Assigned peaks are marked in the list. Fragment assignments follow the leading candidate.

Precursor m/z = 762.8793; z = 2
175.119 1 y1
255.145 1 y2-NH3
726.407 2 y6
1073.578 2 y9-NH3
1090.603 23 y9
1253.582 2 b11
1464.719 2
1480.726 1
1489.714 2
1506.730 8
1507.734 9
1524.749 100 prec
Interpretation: STMDHARHGFLPR (prob. 90%)
Explained intensity: 86%; Backbone bonds with an ion: 4 of 12; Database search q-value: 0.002; Source protein: Myelin basic protein (MBP, P02686); Protein's organism: Homo sapiens; Neutral mass: 1523.744 Da

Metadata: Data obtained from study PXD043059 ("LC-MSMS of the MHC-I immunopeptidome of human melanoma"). The sample material stems from Homo sapiens. Peptides analyzed as is, no protease digest. The measurements were made on orbitrap.